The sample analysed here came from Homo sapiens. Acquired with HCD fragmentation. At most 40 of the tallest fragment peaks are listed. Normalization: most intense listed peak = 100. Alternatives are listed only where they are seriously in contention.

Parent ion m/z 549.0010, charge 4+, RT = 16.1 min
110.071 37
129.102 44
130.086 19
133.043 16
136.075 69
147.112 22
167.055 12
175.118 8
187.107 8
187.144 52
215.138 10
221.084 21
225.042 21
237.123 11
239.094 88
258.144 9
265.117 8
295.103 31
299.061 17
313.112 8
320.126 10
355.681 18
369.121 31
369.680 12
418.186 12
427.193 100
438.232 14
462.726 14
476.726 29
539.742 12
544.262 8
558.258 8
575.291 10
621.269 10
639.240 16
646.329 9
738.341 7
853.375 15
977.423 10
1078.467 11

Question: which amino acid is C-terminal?
K, that is, lysine.

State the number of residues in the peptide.
18 residues in total.

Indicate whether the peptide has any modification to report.
Yes, report carbamidomethylation on C13.

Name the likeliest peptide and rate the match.
#1 TLDRDHDVYTGNC[Carbamidomethyl]AHYQK (99%)

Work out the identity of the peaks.
110.071 (imm(H)), 129.102 (y1-18), 130.086 (y1-17), 133.043 (imm(C(cam))), 136.075 (imm(Y)), 147.112 (y1), 187.144 (a2), 215.138 (b2), 237.123 (int(YT-28)), 258.144 (y2-17), 265.117 (int(YT)), 369.680 (b6(2+)), 418.186 (b7-18(2+)), 427.193 (b7(2+)), 438.232 (y3), 476.726 (b8(2+)), 539.742 (y9(2+)), 558.258 (b9(2+)), 575.291 (y4), 621.269 (y10(2+)), 646.329 (y5), 853.375 (b7), 977.423 (y8), 1078.467 (y9)

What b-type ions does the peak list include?
b2, b6, b7, b8 and b9.